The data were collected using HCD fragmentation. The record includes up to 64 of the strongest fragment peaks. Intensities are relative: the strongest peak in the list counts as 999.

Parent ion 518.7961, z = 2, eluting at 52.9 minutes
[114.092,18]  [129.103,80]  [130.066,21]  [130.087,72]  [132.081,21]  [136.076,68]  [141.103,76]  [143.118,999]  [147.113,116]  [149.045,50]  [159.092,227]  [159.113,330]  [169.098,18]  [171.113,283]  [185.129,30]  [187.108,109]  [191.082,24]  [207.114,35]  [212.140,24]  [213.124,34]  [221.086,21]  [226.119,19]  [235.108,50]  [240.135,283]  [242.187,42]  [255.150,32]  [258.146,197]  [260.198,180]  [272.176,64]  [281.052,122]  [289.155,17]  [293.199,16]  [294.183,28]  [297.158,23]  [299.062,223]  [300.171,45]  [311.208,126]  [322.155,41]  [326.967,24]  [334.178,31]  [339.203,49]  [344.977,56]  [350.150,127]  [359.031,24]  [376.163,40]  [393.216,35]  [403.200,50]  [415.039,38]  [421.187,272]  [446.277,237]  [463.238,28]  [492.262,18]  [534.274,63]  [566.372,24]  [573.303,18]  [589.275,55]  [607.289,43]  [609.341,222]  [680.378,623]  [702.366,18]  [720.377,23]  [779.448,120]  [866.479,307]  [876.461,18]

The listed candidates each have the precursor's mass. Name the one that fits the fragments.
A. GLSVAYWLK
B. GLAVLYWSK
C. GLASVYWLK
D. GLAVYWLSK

Option A.

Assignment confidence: secure
Identified fragments:
  147.11 y1
  260.20 y2
  446.28 y3
  609.34 y4
  680.38 y5
  779.45 y6
  866.48 y7
  171.11 b2
  258.15 b3
  129.10 y1-H2O
  130.09 y1-NH3
  242.19 y2-H2O
  240.14 b3-H2O
  339.20 b4-H2O
  573.30 b6-H2O
  143.12 a2
  159.11 internal-SV-CO
  169.10 internal-SV-H2O
  187.11 internal-SV
  207.11 internal-AY-CO
  235.11 internal-AY
  272.18 internal-WL-CO
  300.17 internal-WL
  322.16 internal-YW-CO
  334.18 internal-VAY
  350.15 internal-YW
  421.19 internal-AYW
  463.24 internal-YWL
  534.27 internal-AYWL
  136.08 imm Y
  159.09 imm W